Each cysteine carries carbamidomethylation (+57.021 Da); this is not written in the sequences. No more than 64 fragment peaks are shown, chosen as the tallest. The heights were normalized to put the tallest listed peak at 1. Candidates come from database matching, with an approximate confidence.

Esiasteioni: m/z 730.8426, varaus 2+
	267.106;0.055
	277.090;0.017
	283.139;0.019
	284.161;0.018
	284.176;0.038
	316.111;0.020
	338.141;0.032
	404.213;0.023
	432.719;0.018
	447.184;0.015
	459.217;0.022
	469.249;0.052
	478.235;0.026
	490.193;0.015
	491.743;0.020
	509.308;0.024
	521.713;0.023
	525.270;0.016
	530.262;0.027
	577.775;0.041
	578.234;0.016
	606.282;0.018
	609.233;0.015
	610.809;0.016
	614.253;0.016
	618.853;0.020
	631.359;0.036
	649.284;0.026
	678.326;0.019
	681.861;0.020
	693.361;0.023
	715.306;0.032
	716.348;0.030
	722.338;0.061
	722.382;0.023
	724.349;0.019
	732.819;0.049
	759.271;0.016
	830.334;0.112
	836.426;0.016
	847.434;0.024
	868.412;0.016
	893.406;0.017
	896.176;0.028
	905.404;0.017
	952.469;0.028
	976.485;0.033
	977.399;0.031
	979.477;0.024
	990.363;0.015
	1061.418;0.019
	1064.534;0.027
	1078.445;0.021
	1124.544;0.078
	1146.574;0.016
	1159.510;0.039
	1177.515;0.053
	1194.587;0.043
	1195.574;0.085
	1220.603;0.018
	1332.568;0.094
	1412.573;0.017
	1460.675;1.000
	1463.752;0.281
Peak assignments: 284.18 (y2), 631.36 (y5), 847.43 (y7), 976.49 (y8), 1194.59 (y10), 267.11 (b2), 338.14 (b3), 614.25 (b5), 715.31 (b6), 830.33 (b7), 977.40 (b8), 1078.45 (b9), 1177.52 (b10), 1159.51 (b10-H2O), 722.34 (parent-NH3^2), 1460.68 (parent)
Match: HEAFETDFTVHK
Match probability: 0.99
Chemical formula: C66H93N17O21
Precursor error: -1.7 ppm
Matched intensity: 52%
Backbone bonds with an ion: 9 of 11
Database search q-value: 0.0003
Protein match: Spectrin alpha chain, non-erythrocytic 1 (Sptan1, P16546)
Species: Mus musculus

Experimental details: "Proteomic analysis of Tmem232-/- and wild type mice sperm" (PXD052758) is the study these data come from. Material from Mus musculus was analysed. Conditions of this sample: material: sperm from caudal epididymis; time: 8 weeks old; multiplexed genotypes: Tmem232 knockout and wild type. Cleavage enzyme: trypsin. The data come from timsTOF Pro. Fragment peaks have been charge-reduced to 1+ wherever their charge could be determined.